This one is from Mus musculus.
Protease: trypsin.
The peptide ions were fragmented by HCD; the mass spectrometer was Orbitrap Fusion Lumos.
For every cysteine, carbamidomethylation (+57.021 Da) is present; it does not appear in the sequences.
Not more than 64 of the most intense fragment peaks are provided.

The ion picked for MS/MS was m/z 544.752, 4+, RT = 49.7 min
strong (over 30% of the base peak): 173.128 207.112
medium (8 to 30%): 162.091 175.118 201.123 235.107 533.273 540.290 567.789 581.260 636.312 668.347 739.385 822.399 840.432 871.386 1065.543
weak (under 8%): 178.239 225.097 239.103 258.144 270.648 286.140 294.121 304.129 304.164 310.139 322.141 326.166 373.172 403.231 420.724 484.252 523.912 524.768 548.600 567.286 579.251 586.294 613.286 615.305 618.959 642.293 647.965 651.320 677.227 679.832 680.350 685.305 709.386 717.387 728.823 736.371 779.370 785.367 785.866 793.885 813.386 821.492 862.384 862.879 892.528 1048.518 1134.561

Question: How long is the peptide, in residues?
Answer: 19 residues.

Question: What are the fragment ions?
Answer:
mz,ion
175.118,y1+ +R
304.164,y2+ +E
403.231,y3+ +V
540.290,y4+ +H
270.648,y4++
668.347,y5+ +Q
739.385,y6+ +A
840.432,y7+ +T
420.724,y7++
1065.543,y9+ +PQ
533.273,y9++
685.305,y11++ +HS[Phospho]
728.823,y12++ +S
785.367,y13++ +L
523.912,y13+++
871.386,y15++ +GD
581.260,y15+++
618.959,y16+++ +L
647.965,y17+++ +S
235.107,b2+ +SF
322.141,b3+ +S
651.320,y5-NH3+
326.166,y5-NH3++
1048.518,y9-NH3+
524.768,y9-NH3++
1134.561,y10-H3PO4+
567.789,y10-H3PO4++
636.312,y11-H3PO4++
679.832,y12-H3PO4++
736.371,y13-H3PO4++
793.885,y14-H3PO4++
822.399,y15-H3PO4++
862.384,y15-H2O++
862.879,y15-NH3++
304.129,b3-H2O+
207.112,a2+
173.128,int SL-CO
201.123,int SL
225.097,int SH
258.144,int SLG
286.140,int LGD
373.172,int SLGD
785.866,y13++ iso1

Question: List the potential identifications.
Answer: SFSLGDLSHS[Phospho]PQTAQHVER
Est. probability: 99%

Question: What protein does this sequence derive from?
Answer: Coiled-coil domain-containing protein 177 (Ccdc177, Q3UHB8), residues 301 to 319.

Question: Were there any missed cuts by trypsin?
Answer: Missed cleavages: none.

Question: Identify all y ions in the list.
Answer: y1, y2, y3, y4, y5, y6, y7, y9, y11, y12, y13, y15, y16 and y17.

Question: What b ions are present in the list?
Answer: b2 and b3.